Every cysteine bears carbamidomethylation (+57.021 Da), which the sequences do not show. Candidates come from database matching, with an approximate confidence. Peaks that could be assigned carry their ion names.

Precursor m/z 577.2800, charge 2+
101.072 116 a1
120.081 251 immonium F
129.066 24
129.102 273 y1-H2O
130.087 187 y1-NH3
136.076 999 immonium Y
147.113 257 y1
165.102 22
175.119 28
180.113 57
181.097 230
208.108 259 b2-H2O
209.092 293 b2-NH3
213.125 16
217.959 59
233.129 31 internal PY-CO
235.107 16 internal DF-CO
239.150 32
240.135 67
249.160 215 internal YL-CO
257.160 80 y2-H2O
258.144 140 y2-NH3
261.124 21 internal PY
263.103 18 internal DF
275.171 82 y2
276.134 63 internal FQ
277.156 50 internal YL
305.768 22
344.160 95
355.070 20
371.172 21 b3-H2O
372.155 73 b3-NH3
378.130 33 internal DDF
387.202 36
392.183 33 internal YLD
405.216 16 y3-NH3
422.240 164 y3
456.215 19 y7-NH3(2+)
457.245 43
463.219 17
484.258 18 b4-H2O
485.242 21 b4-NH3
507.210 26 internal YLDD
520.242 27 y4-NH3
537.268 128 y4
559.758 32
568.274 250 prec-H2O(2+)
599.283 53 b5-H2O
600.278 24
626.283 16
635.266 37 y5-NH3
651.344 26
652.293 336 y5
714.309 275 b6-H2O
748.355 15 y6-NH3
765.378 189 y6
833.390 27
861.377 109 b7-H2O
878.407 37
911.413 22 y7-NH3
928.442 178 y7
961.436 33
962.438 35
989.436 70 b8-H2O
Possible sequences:
- QPYLDDFQK (secure)
PTMs: none
Elemental formula: C53H76N12O17
Calculated mass: 1152.5451 Da
Mass error: +0.3 ppm
Cleavages seen: 7 of 8
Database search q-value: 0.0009
From protein: Apolipoprotein A-I (APOA1, P02647)
Organism: Homo sapiens

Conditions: The sample comes from Homo sapiens. Recorded for this sample: material: HDL from plasma; clinical group: hemodialysis, non-diabetic. The proteins had been digested by trypsin. Data acquired on Q Exactive.